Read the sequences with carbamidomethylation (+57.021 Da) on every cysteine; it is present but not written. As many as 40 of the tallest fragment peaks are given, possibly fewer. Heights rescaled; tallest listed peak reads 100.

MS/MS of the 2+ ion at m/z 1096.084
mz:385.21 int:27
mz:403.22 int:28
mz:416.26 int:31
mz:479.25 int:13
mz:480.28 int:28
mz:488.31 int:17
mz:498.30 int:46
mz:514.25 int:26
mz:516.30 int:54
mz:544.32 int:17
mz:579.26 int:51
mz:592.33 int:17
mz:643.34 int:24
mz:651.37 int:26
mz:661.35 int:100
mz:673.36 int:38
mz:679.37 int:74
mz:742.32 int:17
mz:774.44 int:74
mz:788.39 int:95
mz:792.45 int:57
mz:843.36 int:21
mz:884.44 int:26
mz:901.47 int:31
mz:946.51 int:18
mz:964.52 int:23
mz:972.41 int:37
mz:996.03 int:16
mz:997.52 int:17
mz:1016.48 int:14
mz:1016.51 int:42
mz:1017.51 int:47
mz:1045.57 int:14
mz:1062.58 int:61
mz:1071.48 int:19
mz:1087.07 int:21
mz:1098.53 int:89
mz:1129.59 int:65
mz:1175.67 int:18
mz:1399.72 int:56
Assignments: y3 = 416.26, y4 = 544.32, y5 = 673.36, y6 = 788.39, y7 = 901.47, y8 = 1016.51, y9 = 1129.59, y12 = 1399.72, y17 2+ = 996.03, y18 2+ = 1045.57, b4 = 403.22, b5 = 516.30, b6 = 679.37, b7 = 792.45, b10 = 1062.58, b11 = 1175.67, y7-NH3 = 884.44, b4-H2O = 385.21, b5-H2O = 498.30, b6-H2O = 661.35, b7-H2O = 774.44, a5 = 488.31, a6 = 651.37, precursor-H2O 2+ = 1087.07, internal TTLY = 479.25, y8 isotope = 1017.51
Plausible peptides:
1. TVTTLYIGNVIDIDEQQLR [confident]
Chemical formula: C96H159N25O33
Theoretical neutral mass: 2190.1532 Da
Explained intensity: 73%
Cleavages seen: 13 of 18

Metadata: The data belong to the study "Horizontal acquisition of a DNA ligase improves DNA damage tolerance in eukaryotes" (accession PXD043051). This sample is of Adineta vaga origin. Bdelloid rotifer Adineta vaga was exposed to X-ray radiation and its soluble proteome was compared with non-irradiated animals at several times after irradiation. The aim was to find proteins induced by ionizing radiation, such as a horizontally acquired DNA ligase. Conditions of this sample: material: whole animal soluble protein extract. Cleavage enzyme: trypsin. The measurements were made on timsTOF Pro.